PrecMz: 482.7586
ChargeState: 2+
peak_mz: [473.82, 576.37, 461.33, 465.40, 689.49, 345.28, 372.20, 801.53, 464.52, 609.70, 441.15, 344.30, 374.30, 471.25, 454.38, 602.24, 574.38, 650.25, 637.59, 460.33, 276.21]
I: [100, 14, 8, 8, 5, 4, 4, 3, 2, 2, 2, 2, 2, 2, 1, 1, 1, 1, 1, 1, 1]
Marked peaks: 374.30 y3 +NIK, 461.33 y4 +S, 576.37 y5 +D, 689.49 y6 +L, 345.28 y6^2, 276.21 b2 +QF, 372.20 b3-17, 801.53 b7-17, 473.82 prec-18^2
Leading candidate: QFLDSNIK (confidence 99%)
PTMs: none; Elemental formula: C43H69N11O14; Calculated monoisotopic mass: 963.5025 Da; Share of listed intensity explained: 85%; Backbone bonds with an ion: 4 of 7; From protein: UDP-glucose 4-epimerase (capE, A0A0H3K6B9); Position in protein: 23-30; Protein's organism: Staphylococcus aureus; Neutral mass: 963.503 Da; Order not shown by the fragments: Q1-F2, N6-K8

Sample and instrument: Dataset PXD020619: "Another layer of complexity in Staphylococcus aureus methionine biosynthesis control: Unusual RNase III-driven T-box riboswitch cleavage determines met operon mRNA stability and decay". Derived from Staphylococcus aureus subsp. aureus str. Newman. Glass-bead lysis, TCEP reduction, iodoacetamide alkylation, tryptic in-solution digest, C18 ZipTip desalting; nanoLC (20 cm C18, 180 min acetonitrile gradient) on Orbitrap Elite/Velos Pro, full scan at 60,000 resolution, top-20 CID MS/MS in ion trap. Recorded for this sample: strain: Newman; material: cells; medium: chemically defined medium without methionine; treatment: methionine addition after methionine deprivation; dose: 10 mM methionine. Proteins were cut into peptides with trypsin. Fragment masses are of low resolution, good to about 0.5 m/z.